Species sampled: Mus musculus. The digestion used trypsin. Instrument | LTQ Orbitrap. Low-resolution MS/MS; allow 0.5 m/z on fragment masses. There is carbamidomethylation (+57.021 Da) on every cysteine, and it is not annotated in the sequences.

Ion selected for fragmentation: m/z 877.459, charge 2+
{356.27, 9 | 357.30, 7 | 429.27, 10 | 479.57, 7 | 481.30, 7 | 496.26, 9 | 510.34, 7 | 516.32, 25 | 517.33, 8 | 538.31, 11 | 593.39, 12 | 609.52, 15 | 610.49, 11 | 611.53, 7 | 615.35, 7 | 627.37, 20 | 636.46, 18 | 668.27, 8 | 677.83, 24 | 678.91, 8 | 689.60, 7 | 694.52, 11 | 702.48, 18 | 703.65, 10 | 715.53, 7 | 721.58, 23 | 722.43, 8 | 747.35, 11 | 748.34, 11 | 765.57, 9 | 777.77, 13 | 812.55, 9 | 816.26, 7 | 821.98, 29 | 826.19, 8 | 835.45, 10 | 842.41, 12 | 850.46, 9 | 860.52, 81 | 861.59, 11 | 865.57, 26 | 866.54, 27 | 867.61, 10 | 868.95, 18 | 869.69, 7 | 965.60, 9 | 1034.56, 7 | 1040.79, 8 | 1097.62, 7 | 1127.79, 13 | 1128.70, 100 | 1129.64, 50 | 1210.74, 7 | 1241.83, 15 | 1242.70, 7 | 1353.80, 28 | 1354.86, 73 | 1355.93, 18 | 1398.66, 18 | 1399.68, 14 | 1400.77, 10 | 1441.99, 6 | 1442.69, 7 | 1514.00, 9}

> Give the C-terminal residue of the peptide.
Arginine, R.

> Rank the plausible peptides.
ISLSPEYVYSVSTFR[Label:13C(6)] 99%

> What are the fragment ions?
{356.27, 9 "none" | 357.30, 7 "none" | 429.27, 10 "y_3+" | 479.57, 7 "none" | 481.30, 7 "none" | 496.26, 9 "none" | 510.34, 7 "none" | 516.32, 25 "y_4+" | 517.33, 8 "y_4+ isotope" | 538.31, 11 "none" | 593.39, 12 "none" | 609.52, 15 "b_6-H2O+" | 610.49, 11 "none" | 611.53, 7 "none" | 615.35, 7 "y_5+" | 627.37, 20 "b_6+" | 636.46, 18 "none" | 668.27, 8 "none" | 677.83, 24 "none" | 678.91, 8 "none" | 689.60, 7 "none" | 694.52, 11 "none" | 702.48, 18 "y_6+" | 703.65, 10 "y_6+ isotope" | 715.53, 7 "none" | 721.58, 23 "none" | 722.43, 8 "none" | 747.35, 11 "none" | 748.34, 11 "none" | 765.57, 9 "none" | 777.77, 13 "y_13++" | 812.55, 9 "none" | 816.26, 7 "none" | 821.98, 29 "none" | 826.19, 8 "none" | 835.45, 10 "none" | 842.41, 12 "none" | 850.46, 9 "none" | 860.52, 81 "none" | 861.59, 11 "none" | 865.57, 26 "y_7+" | 866.54, 27 "none" | 867.61, 10 "none" | 868.95, 18 "none" | 869.69, 7 "none" | 965.60, 9 "none" | 1034.56, 7 "b_9-H2O+" | 1040.79, 8 "none" | 1097.62, 7 "none" | 1127.79, 13 "y_9+" | 1128.70, 100 "none" | 1129.64, 50 "none" | 1210.74, 7 "a_11+" | 1241.83, 15 "none" | 1242.70, 7 "none" | 1353.80, 28 "y_11+" | 1354.86, 73 "none" | 1355.93, 18 "none" | 1398.66, 18 "none" | 1399.68, 14 "none" | 1400.77, 10 "none" | 1441.99, 6 "none" | 1442.69, 7 "none" | 1514.00, 9 "none"}

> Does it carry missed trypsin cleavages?
Zero.

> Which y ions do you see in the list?
y3, y4, y5, y6, y7, y9, y11 and y13.

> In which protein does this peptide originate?
Collagen alpha-3(VI) chain (Col6a3, E9PWQ3), residues 1378 to 1392.

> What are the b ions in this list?
b6.